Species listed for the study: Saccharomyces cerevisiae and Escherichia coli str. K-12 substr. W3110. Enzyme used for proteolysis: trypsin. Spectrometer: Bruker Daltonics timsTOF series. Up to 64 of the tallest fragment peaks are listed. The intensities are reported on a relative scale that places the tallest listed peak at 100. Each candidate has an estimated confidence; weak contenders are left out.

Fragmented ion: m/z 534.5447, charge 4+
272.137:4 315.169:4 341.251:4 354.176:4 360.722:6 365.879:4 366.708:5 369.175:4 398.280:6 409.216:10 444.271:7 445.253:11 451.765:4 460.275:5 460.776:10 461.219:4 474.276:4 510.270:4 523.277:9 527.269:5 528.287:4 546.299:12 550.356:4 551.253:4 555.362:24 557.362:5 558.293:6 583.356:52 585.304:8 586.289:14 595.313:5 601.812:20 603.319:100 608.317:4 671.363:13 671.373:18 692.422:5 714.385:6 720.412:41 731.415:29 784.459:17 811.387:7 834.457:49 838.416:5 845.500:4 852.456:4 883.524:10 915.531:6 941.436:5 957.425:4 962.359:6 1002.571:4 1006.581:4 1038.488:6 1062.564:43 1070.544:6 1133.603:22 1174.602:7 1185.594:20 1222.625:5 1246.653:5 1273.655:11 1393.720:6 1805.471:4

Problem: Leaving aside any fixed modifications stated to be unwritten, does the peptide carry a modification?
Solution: None.

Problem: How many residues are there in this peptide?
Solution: Residues: 21.

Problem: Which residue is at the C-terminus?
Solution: R, arginine.

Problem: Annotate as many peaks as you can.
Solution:
445.25  y5
546.30  y6
603.32  y7
731.42  y8
915.53  y10
1002.57  y11
583.36  b5
720.41  b6
834.46  b7
474.28  b8^2
1062.56  b9
1133.60  b10
272.14  y3-NH3
528.29  y6-H2O
585.30  y7-H2O
586.29  y7-NH3
714.39  y8-NH3
409.22  b7-NH3^2
523.28  b9-NH3^2
558.29  b10-H2O^2
601.81  b11-H2O^2
1273.66  b12-H2O
555.36  a5
692.42  a6

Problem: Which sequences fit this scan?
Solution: RLLAEHNLDASAIKGTGVGGR
Confidence: near certain, 99%
Runners-up: -

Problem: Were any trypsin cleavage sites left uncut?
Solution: Yes, 2: after R1 and K14.

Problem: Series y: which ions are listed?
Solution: y5, y6, y7, y8, y10 and y11.

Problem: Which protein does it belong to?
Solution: Dihydrolipoyllysine-residue succinyltransferase component of 2-oxoglutarate dehydrogenase complex (sucB, P0AFG7, Escherichia coli), residues 120 to 140.

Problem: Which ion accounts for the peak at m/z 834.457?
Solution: m/z 834.457 is due to b7, that is, the first 7 residues (RLLAEHN), charge 1+.